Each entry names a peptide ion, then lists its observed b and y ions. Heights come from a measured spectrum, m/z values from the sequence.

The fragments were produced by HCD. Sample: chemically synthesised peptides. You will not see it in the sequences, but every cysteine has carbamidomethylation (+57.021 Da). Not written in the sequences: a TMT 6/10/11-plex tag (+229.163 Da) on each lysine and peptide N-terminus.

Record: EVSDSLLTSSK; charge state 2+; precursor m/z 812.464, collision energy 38
359.2128   1000 "b1"
376.2757   380 "y1"
458.2812   380 "b2"
463.3078   330 "y2"
545.3132   150 "b3"
550.3398   430 "y3"
651.3875   530 "y4"
660.3402   830 "b4"
747.3722   530 "b5"
764.4716   320 "y5"
860.4563   500 "b6"
877.5556   120 "y6"
964.5876   340 "y7"
973.5403   310 "b7"
1074.5880   100 "b8"
1079.6146   80 "y8"
1161.6200   30 "b9"
1166.6466   170 "y9"
1248.6521   40 "b10"
1265.7150   100 "y10"

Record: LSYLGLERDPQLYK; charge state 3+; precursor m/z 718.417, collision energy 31
343.2543   180 "b1"
376.2757   210 "y1"
430.2863   70 "b2"
439.2709   50 "y5++"
539.3391   180 "y2"
574.8349   140 "y7++"
581.3451   70 "b8++"
593.3496   80 "b3"
638.8586   1000 "b9++"
639.3562   860 "y8++"
652.4232   100 "y3"
706.4337   90 "b4"
724.4089   120 "y10++"
751.4142   30 "b11++"
763.4551   120 "b5"
780.4817   40 "y4"
780.9510   80 "y11++"
807.9563   60 "b12++"
862.4827   80 "y12++"
876.5392   100 "b6"
877.5345   710 "y5"
889.4879   50 "b13++"
905.9987   220 "y13++"
992.5614   70 "y6"
1005.5818   100 "b7"
1276.7098   40 "b9"
1277.7051   50 "y8"

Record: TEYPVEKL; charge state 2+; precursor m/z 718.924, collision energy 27
331.2179   220 "b1"
460.2605   640 "b2"
489.3598   340 "y2"
618.4024   130 "y3"
623.3238   810 "b3"
653.3764   560 "b7++"
814.5236   1000 "y5"
819.4450   70 "b5"
948.4876   320 "b6"
977.5869   420 "y6"
1106.6295   180 "y7"

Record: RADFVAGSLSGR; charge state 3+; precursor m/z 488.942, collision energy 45
175.1190   120 "y1"
193.6393   110 "b1++"
229.1579   30 "b2++"
232.1404   30 "y2"
286.6713   1000 "b3++"
319.1725   80 "y3"
360.2055   80 "b4++"
386.2713   20 "b1"
409.7397   50 "b5++"
432.2565   40 "y4"
445.2583   30 "b6++"
457.3084   10 "b2"
473.7690   60 "b7++"
517.2850   20 "b8++"
519.2885   40 "y5"
572.3354   130 "b3"
576.3100   130 "y6"
647.3471   160 "y7"
719.4038   50 "b4"
746.4155   30 "y8"
818.4722   10 "b5"
893.4839   40 "y9"
946.5308   20 "b7"

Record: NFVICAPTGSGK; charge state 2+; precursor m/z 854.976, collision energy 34
344.2131   670 "b1"
376.2757   190 "y1"
388.2292   30 "y6++"
433.2972   240 "y2"
491.2816   970 "b2"
520.3292   130 "y3"
577.3507   230 "y4"
590.3500   1000 "b3"
678.3984   80 "y5"
703.4340   440 "b4"
775.4511   910 "y6"
846.4882   390 "y7"
863.4647   310 "b5"
934.5018   200 "b6"
1006.5189   280 "y8"
1119.6029   200 "y9"
1132.6022   10 "b8"
1218.6714   60 "y10"
1276.6558   10 "b10"
1365.7397   40 "y11"

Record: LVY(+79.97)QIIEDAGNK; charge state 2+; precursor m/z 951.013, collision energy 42
343.2543   1000 "b1"
376.2757   510 "y1"
442.3227   580 "b2"
490.3187   140 "y2"
547.3401   230 "y3"
618.3773   480 "y4"
685.3524   250 "b3"
813.4109   430 "b4"
862.4468   170 "y6"
926.4950   140 "b5"
975.5308   120 "y7"
1039.5791   40 "b6"
1088.6149   60 "y8"
1283.6486   40 "b8"

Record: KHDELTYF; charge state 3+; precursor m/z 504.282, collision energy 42
166.0863   410 "y1"
294.2177   60 "b1++"
329.1496   60 "y2"
362.7471   130 "b2++"
420.2606   1000 "b3++"
484.7819   630 "b4++"
541.3240   100 "b5++"
587.4281   30 "b1"
591.8478   20 "b6++"

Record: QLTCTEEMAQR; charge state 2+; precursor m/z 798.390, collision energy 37
175.1190   980 "y1"
303.1775   60 "y2"
358.2288   1000 "b1"
374.2146   80 "y3"
471.3128   380 "b2"
505.2551   460 "y4"
572.3605   280 "b3"
634.2977   290 "y5"
732.3912   220 "b4"
763.3403   70 "y6"
833.4388   180 "b5"
864.3880   160 "y7"
962.4814   340 "b6"
1024.4187   270 "y8"
1091.5240   660 "b7"
1125.4663   330 "y9"
1222.5646   190 "b8"
1238.5504   480 "y10"
1293.6017   100 "b9"

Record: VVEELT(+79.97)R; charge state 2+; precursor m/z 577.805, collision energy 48
175.1190   680 "y1"
329.2386   1000 "b1"
428.3070   640 "b2"
557.3496   860 "b3"
686.3922   540 "b4"
799.4763   40 "b5"

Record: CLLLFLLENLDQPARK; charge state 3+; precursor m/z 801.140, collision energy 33
376.2757   71 "y1"
390.2009   214 "b1"
414.7663   1000 "y5++"
503.2849   143 "b2"
585.8433   143 "y8++"
616.3690   214 "b3"
706.9066   71 "y10++"
729.4531   214 "b4"
763.4486   71 "y11++"
828.5253   71 "y5"
836.9828   143 "y12++"
876.5215   214 "b5"
893.5248   143 "y13++"
950.0669   71 "y14++"
989.6055   143 "b6"
1006.6089   71 "y15++"

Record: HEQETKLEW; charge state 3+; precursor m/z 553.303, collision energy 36
184.1182   50 "b1++"
205.0972   240 "y1"
248.6395   100 "b2++"
312.6688   660 "b3++"
334.1397   30 "y2"
367.2291   670 "b1"
377.1901   350 "b4++"
427.7139   160 "b5++"
496.2717   660 "b2"
606.3429   1000 "b6++"
624.3303   270 "b3"
662.8849   300 "b7++"
727.4062   280 "b8++"
753.3729   180 "b4"
804.4817   180 "y4"
854.4205   70 "b5"
905.5294   190 "y5"
1034.5720   100 "y6"